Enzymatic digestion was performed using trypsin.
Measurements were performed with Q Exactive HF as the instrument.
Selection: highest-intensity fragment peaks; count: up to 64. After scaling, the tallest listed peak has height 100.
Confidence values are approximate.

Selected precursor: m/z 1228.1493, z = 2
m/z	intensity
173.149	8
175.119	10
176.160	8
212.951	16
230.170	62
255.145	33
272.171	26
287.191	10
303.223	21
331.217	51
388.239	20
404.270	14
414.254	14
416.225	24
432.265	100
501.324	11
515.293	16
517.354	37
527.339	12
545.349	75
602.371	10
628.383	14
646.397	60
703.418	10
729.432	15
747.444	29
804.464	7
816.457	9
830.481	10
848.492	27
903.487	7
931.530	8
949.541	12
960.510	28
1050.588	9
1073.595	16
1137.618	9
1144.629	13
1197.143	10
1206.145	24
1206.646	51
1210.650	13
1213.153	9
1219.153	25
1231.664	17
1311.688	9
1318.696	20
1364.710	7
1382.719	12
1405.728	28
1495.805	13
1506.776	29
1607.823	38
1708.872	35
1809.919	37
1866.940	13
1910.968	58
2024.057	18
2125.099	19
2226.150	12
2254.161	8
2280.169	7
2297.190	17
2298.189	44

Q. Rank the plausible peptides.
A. (tmt)-TTITTTTTSSSALGSSTIVGSPR
Match confidence: 0.99

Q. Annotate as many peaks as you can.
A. b(2) = 432.265, b(3) = 545.349, intact tag = 230.170, b(4) = 646.397, y(20) = 1910.968, b(1) = 331.217, b(10)-H2O = 1206.646, y(17) = 1607.823, y(19) = 1809.919, a(3) = 517.354, y(18) = 1708.872, y(2)-NH3 = 255.145, b(5) = 747.444, y(16) = 1506.776, y(15) = 1405.728, y(10) = 960.510, b(6) = 848.492, y(2) = 272.171, precursor-H2O^2 = 1219.153, y(4) = 416.225, a(1) = 303.223, y(14) = 1318.696, y(22) = 2125.099, y(21) = 2024.057, y(13) = 1231.664, y(5) = 515.293, y(11) = 1073.595, y(7) = 729.432, b(2)-H2O = 414.254, a(2) = 404.270, y(6) = 628.383, y(12) = 1144.629, b(13) = 1495.805, b(12) = 1382.719, b(3)-H2O = 527.339, b(7) = 949.541, y(1) = 175.119, b(6)-H2O = 830.481, b(8) = 1050.588, b(9) = 1137.618, y(8) = 816.457, b(11) = 1311.688, b(7)-H2O = 931.530, b(12)-H2O = 1364.710, y(9) = 903.487